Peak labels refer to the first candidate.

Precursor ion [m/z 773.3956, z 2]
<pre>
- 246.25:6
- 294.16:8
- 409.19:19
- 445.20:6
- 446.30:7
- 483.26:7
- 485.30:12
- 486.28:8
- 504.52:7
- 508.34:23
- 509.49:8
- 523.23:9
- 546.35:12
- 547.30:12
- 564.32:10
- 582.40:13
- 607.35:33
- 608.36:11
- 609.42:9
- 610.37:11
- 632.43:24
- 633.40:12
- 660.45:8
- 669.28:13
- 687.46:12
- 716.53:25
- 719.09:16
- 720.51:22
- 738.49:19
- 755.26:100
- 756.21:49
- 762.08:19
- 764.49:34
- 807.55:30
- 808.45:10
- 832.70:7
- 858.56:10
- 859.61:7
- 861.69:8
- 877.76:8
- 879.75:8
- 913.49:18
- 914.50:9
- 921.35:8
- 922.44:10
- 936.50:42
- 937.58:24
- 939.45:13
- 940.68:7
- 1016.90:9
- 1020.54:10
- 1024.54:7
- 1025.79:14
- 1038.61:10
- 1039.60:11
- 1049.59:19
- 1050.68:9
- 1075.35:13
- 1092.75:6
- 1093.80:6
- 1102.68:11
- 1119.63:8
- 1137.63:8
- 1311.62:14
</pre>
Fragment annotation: 294.16: y2; 409.19: y3; 508.34: y4; 509.49: y4 isotope; 582.40: a5; 607.35: y5; 608.36: y5 isotope; 610.37: b5; 720.51: y6; 764.49: parent-H2O++; 807.55: y7; 808.45: y7 isotope; 921.35: b8-H2O; 936.50: y8; 937.58: y8 isotope; 939.45: b8; 1020.54: b9-H2O; 1038.61: b9; 1049.59: y9; 1050.68: y9 isotope; 1119.63: b10-H2O; 1137.63: b10; 1311.62: y11
Peptide call: FSS[+27.9949]FIESIVVDFK
Match confidence: 0.50
Runners-up: [+27.9949]-FSSFIESIVVDFK (0.25); FS[+27.9949]SFIESIVVDFK (0.10)
Positional isomers that this scan does not fully resolve.
From protein: Transcription regulatory protein SNF12 (SNF12, P53628)
Taxon: Saccharomyces cerevisiae

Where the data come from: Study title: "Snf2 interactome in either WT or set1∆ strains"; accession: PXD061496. The sample is from Saccharomyces cerevisiae. Experimental condition: material: Snf2-GFP affinity purification; extract: GFP nanobody pull-down, in-gel trypsin digest. Proteins were digested with trypsin. MS instrument: Orbitrap Fusion. Fragment tolerance: 0.5 m/z.